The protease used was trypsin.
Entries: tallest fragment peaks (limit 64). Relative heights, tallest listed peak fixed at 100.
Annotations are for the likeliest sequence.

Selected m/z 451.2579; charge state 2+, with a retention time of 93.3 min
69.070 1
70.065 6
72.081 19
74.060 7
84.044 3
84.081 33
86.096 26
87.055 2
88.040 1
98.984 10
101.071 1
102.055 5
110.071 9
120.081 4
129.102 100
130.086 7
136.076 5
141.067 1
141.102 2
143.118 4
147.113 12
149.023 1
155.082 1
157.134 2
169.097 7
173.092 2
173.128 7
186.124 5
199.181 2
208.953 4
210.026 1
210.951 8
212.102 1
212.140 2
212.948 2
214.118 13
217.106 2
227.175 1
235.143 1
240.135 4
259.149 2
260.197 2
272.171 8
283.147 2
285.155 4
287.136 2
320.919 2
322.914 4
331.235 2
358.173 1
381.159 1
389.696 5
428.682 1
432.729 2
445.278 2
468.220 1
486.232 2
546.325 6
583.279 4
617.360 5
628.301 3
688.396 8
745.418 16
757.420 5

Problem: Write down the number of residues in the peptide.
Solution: Its length is 9 residues.

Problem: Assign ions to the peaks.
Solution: 147.11 y(1) +K; 260.20 y(2) +L; 331.24 y(3) +A; 445.28 y(4) +N; 546.33 y(5) +T; 617.36 y(6) +A; 688.40 y(7) +A; 745.42 y(8) +G; 214.12 b(2) +[+57.0215]-VG; 285.16 b(3) +A; 130.09 y(1)-NH3; 129.10 a(1); 186.12 a(2); 155.08 internal-AT-H2O; 173.09 internal-AT; 287.14 internal-ATN; 358.17 internal-AATN; 72.08 immonium V; 74.06 immonium T; 84.08 immonium K-NH3; 86.10 immonium L/I; 87.06 immonium N

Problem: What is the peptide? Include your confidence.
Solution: [+57.0215]-VGAATNALK 0.85 / another sequence or form 0.15

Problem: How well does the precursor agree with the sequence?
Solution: The calculated m/z comes out at 451.2587, for an error of -1.8 ppm.

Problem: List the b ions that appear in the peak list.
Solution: b2 and b3.

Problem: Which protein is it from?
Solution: Aspartate-semialdehyde dehydrogenase (asd, O25801, Helicobacter pylori), residues 329 to 337.